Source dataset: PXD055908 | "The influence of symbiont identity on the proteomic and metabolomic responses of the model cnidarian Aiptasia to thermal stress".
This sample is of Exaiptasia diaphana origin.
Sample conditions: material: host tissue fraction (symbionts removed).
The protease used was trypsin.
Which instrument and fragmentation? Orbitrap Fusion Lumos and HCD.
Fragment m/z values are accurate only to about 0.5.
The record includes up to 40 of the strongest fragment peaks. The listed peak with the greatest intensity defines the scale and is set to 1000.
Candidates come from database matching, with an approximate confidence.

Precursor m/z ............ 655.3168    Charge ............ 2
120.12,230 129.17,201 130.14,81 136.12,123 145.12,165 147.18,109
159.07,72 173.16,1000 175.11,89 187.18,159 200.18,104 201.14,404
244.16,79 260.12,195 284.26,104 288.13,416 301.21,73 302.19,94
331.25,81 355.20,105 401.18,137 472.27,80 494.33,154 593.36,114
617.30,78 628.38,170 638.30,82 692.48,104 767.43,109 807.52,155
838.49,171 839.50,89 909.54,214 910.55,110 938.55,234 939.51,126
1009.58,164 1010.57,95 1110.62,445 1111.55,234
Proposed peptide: [+57.0215]-DDLAATFDSLGK
How sure: 0.80
Not ruled out: -
Precursor neutral mass: 1308.619 Da
Marked peaks: 173.16: b1, 288.13: b2, 120.12: imm(F), 909.54: y9, 129.17: y1-H2O, 260.12: a2, 838.49: y8, 145.12: a1, 187.18: y2-NH3, 401.18: b3, 910.55: y9 iso1, 147.18: y1, 767.43: y7, 839.50: y8 iso1, 472.27: b4